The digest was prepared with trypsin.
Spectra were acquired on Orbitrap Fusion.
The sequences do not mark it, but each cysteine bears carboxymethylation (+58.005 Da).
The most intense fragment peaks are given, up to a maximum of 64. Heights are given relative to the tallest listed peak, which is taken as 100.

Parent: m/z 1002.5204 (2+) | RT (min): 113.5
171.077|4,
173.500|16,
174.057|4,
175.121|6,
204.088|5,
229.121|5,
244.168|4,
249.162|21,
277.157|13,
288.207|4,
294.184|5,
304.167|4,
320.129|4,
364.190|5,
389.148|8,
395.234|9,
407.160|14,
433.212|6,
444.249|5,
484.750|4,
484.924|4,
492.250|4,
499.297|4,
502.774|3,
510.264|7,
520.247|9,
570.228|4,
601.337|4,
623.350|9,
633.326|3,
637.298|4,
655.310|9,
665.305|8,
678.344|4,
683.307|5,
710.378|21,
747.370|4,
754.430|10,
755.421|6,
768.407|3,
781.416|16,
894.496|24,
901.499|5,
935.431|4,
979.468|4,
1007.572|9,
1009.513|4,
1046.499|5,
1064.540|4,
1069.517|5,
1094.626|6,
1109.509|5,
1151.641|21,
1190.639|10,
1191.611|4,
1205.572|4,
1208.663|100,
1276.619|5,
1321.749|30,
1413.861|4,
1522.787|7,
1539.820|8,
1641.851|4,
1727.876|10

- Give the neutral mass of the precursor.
  Neutral mass: 2003.026 Da; formula: (m/z − 1.00728) × 2.

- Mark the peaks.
  294.184 -> y2 +FK, 395.234 -> y3 +T, 510.264 -> y4 +D, 623.350 -> y5 +L, 710.378 -> y6 +S, 781.416 -> y7 +A, 894.496 -> y8 +L, 1094.626 -> y10 +SI, 1151.641 -> y11 +G, 1208.663 -> y12 +G, 1321.749 -> y13 +I, 1539.820 -> y14 +W(diox), 277.157 -> b2 +LY, 364.190 -> b3 +S, 683.307 -> b5 +TW(diox), 492.250 -> y4-H2O, 1522.787 -> y14-NH3, 665.305 -> b5-H2O, 979.468 -> b9-H2O, 249.162 -> a2, 655.310 -> a5, 229.121 -> internal-LD, 320.129 -> internal-TW(diox), 389.148 -> internal-STW(diox)-H2O, 407.160 -> internal-STW(diox), 433.212 -> internal-TW(diox)I, 520.247 -> internal-STW(diox)I, 570.228 -> internal-YSTW(diox)

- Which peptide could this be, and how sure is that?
  1) LYSTW(diox)IGGSILASLDTFK, probability 90%

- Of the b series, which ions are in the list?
  b2, b3 and b5.

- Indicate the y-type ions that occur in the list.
  y2, y3, y4, y5, y6, y7, y8, y10, y11, y12, y13 and y14.

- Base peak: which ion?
  The peak at m/z 1208.663 is the ion y12, which here means the last 12 residues (GGSILASLDTFK), charge 1+.

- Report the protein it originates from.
  Beta-centractin (A0A8D0Q9M1), residues 393 to 410 (shared; other genes: 11).